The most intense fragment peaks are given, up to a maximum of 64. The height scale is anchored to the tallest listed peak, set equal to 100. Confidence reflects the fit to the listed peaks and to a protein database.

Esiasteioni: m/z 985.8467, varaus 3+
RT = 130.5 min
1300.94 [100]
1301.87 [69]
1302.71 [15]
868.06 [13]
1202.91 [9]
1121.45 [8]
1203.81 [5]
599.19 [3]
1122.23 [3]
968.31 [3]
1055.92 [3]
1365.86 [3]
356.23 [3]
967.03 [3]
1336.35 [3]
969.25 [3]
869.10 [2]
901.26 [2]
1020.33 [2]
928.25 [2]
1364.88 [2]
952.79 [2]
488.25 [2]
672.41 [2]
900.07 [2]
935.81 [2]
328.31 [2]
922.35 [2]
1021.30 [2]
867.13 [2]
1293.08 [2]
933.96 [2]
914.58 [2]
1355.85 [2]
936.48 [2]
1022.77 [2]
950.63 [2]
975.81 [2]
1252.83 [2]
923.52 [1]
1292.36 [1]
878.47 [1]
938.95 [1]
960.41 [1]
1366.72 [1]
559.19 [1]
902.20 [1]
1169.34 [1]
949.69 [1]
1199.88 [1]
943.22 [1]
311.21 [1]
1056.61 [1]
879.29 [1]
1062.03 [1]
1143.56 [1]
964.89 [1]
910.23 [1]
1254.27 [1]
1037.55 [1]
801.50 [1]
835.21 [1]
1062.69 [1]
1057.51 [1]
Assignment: VGAGAPVYMAAVLEYLTAEILELAGNAAR plus a sodium ion in place of a proton (+21.982 Da), site not determined, 0.40 / none of these, 0.60
Observed mass: 2954.518 Da
Identified fragments: y(5) 488.25, y(7) +LA 672.41, y(19)(2+) 1020.33, y(20)(2+) +A 1055.92, y(21)(2+) +M 1121.45, y(22)(2+) +Y 1202.91, y(24)(2+) +PV 1300.94, y(25)(2+) +A 1336.35, y(26)(2+) +G 1364.88, b(5) 356.23

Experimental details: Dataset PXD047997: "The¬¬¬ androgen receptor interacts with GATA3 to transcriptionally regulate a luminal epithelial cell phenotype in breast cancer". The sample is from Homo sapiens. The sample: material: breast cancer cell line chromatin; extract: chromatin immunoprecipitation (RIME). Proteolytic enzyme: trypsin. Precursors were fragmented using CID; instrument: LTQ Orbitrap Velos. Fragment masses are of low resolution, good to about 0.5 m/z.